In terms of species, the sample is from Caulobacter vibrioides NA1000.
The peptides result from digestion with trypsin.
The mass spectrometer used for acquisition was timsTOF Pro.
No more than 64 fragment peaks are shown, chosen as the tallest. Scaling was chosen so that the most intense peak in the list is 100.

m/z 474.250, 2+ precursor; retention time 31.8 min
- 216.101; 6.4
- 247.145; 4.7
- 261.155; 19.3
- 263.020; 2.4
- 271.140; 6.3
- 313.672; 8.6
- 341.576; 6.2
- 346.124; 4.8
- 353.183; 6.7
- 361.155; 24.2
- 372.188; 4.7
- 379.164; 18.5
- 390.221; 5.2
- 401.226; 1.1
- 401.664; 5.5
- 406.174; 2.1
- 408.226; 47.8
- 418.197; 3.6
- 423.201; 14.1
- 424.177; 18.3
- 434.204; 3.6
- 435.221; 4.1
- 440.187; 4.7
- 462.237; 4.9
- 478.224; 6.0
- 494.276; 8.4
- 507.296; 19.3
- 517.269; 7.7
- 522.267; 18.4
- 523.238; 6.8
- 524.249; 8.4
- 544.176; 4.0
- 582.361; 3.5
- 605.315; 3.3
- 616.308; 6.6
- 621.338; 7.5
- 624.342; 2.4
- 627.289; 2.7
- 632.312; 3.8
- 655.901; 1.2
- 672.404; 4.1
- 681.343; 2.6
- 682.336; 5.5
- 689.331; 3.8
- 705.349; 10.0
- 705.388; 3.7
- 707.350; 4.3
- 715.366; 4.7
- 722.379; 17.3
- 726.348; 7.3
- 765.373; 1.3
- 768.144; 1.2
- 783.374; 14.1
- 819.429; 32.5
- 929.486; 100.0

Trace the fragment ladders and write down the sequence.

With m/z 474.250 and charge 2+, the precursor has a neutral mass of 946.485 Da.

The y series goes from the C-terminus, and its starting value is water plus a proton (19.018):
y 261.155: +242.137 = a mass that would fit E + L/I, or K + N
y 408.226: +147.071 = F
y 507.296: +99.070 = V
y 621.338: +114.042 = N
y 722.379: +101.041 = T
y 819.429: +97.050 = P
End of the y ladder to MH+: 128.06 = Q

Sequence with mass gaps: QPTNVF{242.137}.

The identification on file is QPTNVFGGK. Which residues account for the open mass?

242.137 Da is GGK, whose residues add up to 242.138.
Total: 946.487 Da calculated, 946.485 Da from the precursor.

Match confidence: 0.99
Assignments: 247.145 internal-VF, 261.155 y3, 353.183 y7-17^2, 408.226 y4, 423.201 b4-18, 424.177 b4-17, 462.237 internal-TNVF, 507.296 y5, 522.267 b5-18, 616.308 internal-PTNVFG, 621.338 y6, 705.349 y7-17, 722.379 y7, 726.348 b7-18, 783.374 b8-18, 819.429 y8